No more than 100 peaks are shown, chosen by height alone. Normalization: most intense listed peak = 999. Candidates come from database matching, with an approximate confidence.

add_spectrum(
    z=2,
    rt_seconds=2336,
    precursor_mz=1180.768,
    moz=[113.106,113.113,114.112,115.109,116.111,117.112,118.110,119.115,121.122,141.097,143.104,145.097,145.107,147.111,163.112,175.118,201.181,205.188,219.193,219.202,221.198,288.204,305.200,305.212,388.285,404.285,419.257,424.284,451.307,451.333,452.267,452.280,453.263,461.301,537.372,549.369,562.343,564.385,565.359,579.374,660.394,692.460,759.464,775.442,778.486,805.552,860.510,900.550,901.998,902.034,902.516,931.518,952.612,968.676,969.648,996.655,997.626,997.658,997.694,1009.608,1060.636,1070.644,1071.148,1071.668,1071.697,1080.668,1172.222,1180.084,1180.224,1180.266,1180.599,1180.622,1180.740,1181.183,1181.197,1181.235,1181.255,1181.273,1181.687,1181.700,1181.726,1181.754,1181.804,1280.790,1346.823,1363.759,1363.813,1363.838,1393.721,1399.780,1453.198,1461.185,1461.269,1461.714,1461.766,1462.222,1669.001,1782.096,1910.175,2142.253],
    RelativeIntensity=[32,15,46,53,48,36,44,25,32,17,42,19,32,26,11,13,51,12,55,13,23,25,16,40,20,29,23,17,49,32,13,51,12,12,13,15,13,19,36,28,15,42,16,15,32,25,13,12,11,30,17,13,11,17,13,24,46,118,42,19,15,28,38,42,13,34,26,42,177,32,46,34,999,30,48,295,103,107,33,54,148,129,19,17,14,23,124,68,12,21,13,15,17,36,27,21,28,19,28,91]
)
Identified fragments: 113.11 tag reporter, 113.11 tag reporter, 114.11 tag reporter, 115.11 tag reporter, 116.11 tag reporter, 117.11 tag reporter, 118.11 tag reporter, 119.12 tag reporter, 121.12 tag reporter, 305.21 intact tag, 424.28 a1, 452.28 b1, 537.37 a2, 562.34 y2-NH3, 565.36 b2, 579.37 y2, 692.46 y3, 778.49 b9++, 805.55 y4, 952.61 y5, 969.65 a3, 997.66 b3, 1080.67 y7, 1172.22 parent-NH3++, 1180.74 parent++, 1181.24 parent++ iso1, 1280.79 b6, 1346.82 y10-NH3, 1363.81 y10, 1669.00 b10, 1782.10 b11, 1910.18 b12
Top candidate: (+304.21)-FLK(+304.21)PSVAGFLLQK(+304.21)
Posterior probability: 0.99
Modified residues: an iTRAQ 8-plex tag on the N-terminus, an iTRAQ 8-plex tag on K3 and an iTRAQ 8-plex tag on K13 | Calculated monoisotopic mass: 2359.4760 Da | Matched intensity: 50% | Bond coverage: 9 of 12 | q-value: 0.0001 | Observed mass: 2359.521 Da | Order not fixed by the main ion series: P4-V6, A7-G8

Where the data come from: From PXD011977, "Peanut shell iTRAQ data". Origin (species): Arachis hypogaea. Proteomic identification and quantitation of peanut shells under different treatment conditions. Samples were iTRAQ-labelled, pooled into two multiplexed sets, and each set was separated into high-pH reversed-phase fractions analysed by LC-MS/MS. Conditions of this sample: run type: fraction series; material: shell; extract: high-pH reversed-phase peptide fraction; itraq channels: mixed treatment conditions. Proteolysis was carried out with trypsin. Spectra from TripleTOF 5600.